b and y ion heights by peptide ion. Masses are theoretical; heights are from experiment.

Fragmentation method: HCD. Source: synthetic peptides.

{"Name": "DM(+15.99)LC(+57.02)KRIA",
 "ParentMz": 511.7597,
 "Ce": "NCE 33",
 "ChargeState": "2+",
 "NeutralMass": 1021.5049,
 "mz": [203.139,263.070,324.187,359.240,376.154,380.729,410.694,454.246,467.236,487.335,536.184,647.366,760.450,820.380],
 "y": [0.080,1.000,0.220,0.420,0.170,0.670,0.420,0.820,0.150,0.530,0.010,0.960,0.800,0.020],
 "ion": ["y2","b2","y5^2+","y3","b3","y6^2+","b6^2+","y7^2+","b7^2+","y4","b4","y5","y6","b6"]}

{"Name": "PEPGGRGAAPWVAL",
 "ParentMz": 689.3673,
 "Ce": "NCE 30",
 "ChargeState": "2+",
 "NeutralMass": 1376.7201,
 "mz": [132.102,203.139,227.103,302.207,324.155,397.201,445.728,538.767,576.320,585.340,588.301,594.299,623.820,656.377,722.358,793.395,890.448,1054.579,1076.527,1151.632,1175.596,1246.633,1280.675],
 "y": [0.140,0.350,1.000,0.080,0.020,0.070,0.370,0.770,0.180,0.110,0.480,0.030,0.190,0.040,0.060,0.430,0.030,0.050,0.460,0.930,0.130,0.020,0.030],
 "ion": ["y1","y2","b2","y3","b3","b9^2+","b10^2+","b11^2+","y12^2+","y5","b12^2+","b6","b13^2+","y6","b8","b9","b10","y11","b11","y12","b12","b13","y13"]}

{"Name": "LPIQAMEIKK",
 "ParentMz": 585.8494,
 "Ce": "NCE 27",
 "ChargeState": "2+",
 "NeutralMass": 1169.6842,
 "mz": [147.113,211.144,275.208,324.228,388.292,424.239,452.287,480.781,517.334,523.324,529.307,648.375,654.364,719.412,783.407,847.471,896.491,960.555,1024.586,1057.607],
 "y": [0.120,0.190,0.060,0.050,0.060,0.020,0.050,0.090,0.020,0.030,1.000,0.050,0.020,0.140,0.110,0.200,0.070,0.180,0.040,0.060],
 "ion": ["y1","b2","y2","b3","y3","y7^2+","b4","y8^2+","y4","b5","y9^2+","y5","b6","y6","b7","y7","b8","y8","b9","y9"]}

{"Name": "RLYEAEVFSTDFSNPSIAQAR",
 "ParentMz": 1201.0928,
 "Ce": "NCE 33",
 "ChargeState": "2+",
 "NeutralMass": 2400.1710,
 "mz": [175.119,562.298,742.421,762.378,1090.564,1311.622,1659.765],
 "y": [0.500,0.333,0.333,0.167,1.000,0.833,0.167],
 "ion": ["y1","b4","y7","b6","y10","b11","b14"]}

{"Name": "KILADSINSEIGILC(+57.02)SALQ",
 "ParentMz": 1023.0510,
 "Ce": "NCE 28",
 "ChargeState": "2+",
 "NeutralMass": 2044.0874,
 "mz": [147.076,242.186,260.160,331.198,355.270,418.230,426.307,536.288,541.334,578.260,621.340,628.366,677.882,691.344,734.424,741.451,804.428,814.440,855.493,857.956,861.450,893.474,942.525,974.534,1071.568,1184.652,1241.674,1354.758,1467.842],
 "y": [0.950,0.050,1.000,0.100,0.110,0.240,0.080,0.050,0.110,0.460,0.220,0.060,0.420,0.600,0.410,0.200,0.080,0.180,0.150,0.130,0.280,0.410,0.080,0.120,0.290,0.520,0.210,0.510,0.200],
 "ion": ["y1","b2","y2","y3","b3","y4","b4","b10^2+","b5","y5","b12^2+","b6","b13^2+","y6","b14^2+","b7","y7","b15^2+","b8","b16^2+","y8","b17^2+","b9","y9","b10","b11","b12","b13","b14"]}

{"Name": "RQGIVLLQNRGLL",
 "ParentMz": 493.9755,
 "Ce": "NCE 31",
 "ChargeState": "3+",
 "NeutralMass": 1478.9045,
 "mz": [132.102,228.140,245.186,277.674,285.167,334.216,342.188,350.709,390.758,407.251,455.272,458.309,554.341,572.352,589.859,618.370,667.425,674.912,700.410,780.509,813.494,926.578,1025.647],
 "y": [0.260,0.020,0.030,0.040,0.020,0.050,0.050,0.030,0.030,0.050,0.400,0.040,1.000,0.400,0.090,0.320,0.970,0.440,0.870,0.120,0.460,0.140,0.020],
 "ion": ["y1","b4^2+","y2","b5^2+","b2","b6^2+","b3","y6^2+","b7^2+","y7^2+","b4","y4","b5","y5","b10^2+","b11^2+","b6","b12^2+","y6","b7","y7","y8","y9"]}

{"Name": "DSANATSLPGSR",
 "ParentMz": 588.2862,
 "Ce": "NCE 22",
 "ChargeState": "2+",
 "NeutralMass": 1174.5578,
 "mz": [175.119,203.066,274.103,319.172,388.146,416.225,451.738,459.183,487.257,529.309,560.231,616.341,647.263,717.389,760.347,788.426,902.469,973.506],
 "y": [0.010,0.080,0.060,0.040,0.170,1.000,0.060,0.380,0.090,0.200,0.110,0.590,0.040,0.870,0.110,0.350,0.250,0.050],
 "ion": ["y1","b2","b3","y3","b4","y4","y9^2+","b5","y10^2+","y5","b6","y6","b7","y7","b8","y8","y9","y10"]}

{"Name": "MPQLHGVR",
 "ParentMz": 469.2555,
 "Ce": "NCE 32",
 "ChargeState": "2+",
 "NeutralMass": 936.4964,
 "mz": [175.119,229.101,234.638,274.187,291.180,331.209,355.209,357.159,403.735,468.268,470.243,581.352,607.302,709.410,763.392,806.463],
 "y": [0.100,0.030,0.040,0.010,0.020,0.160,0.040,0.090,1.000,0.330,0.030,0.380,0.010,0.330,0.010,0.380],
 "ion": ["y1","b2","y4^2+","y2","y5^2+","y3","y6^2+","b3","y7^2+","y4","b4","y5","b5","y6","b7","y7"]}

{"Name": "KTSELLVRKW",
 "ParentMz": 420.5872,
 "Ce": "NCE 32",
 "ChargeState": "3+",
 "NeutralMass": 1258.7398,
 "mz": [159.095,205.097,230.150,294.684,317.182,333.192,351.227,407.769,446.225,464.285,472.290,489.293,515.806,528.332,559.309,566.330,588.362,672.393,701.446,814.530,927.562,943.572,1030.604],
 "y": [0.730,0.140,0.050,0.100,0.030,0.140,0.170,0.250,0.180,0.040,0.150,0.380,0.370,0.050,0.160,0.460,1.000,0.020,0.690,0.340,0.080,0.170,0.060],
 "ion": ["b3^2+","y1","b2","y4^2+","b3","y2","y5^2+","y6^2+","b4","b8^2+","y7^2+","y3","y8^2+","b9^2+","b5","y9^2+","y4","b6","y5","y6","b8","y7","y8"]}

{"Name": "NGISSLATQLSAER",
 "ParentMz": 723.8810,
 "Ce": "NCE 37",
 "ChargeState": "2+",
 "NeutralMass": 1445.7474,
 "mz": [172.072,175.119,285.156,304.162,372.188,375.199,462.231,575.315,703.373,804.421,875.458,988.542,1075.574,1162.606,1275.690,1332.712],
 "y": [0.650,0.230,0.420,0.030,0.030,0.060,0.120,0.130,0.110,0.360,0.610,0.240,0.300,1.000,0.020,0.020],
 "ion": ["b2","y1","b3","y2","b4","y3","y4","y5","y6","y7","y8","y9","y10","y11","y12","y13"]}

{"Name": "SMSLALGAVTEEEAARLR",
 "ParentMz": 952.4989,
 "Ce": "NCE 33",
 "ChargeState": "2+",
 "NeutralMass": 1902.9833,
 "mz": [175.119,219.080,306.112,419.196,490.233,586.378,587.315,651.344,707.886,743.405,799.947,843.463,844.464,908.983,1074.554,1173.622,1244.659,1301.681,1414.765,1485.802,1729.879],
 "y": [0.969,0.347,0.694,0.214,0.469,0.428,0.255,0.551,0.428,0.377,0.490,0.571,0.531,0.204,0.377,0.316,0.286,1.000,0.469,0.459,0.235],
 "ion": ["y1","b2","b3","b4","b5","y5","y10^2+","y12^2+","y13^2+","y14^2+","y15^2+","y16^2+","y7","y17^2+","y9","y10","y11","y12","y13","y14","b17"]}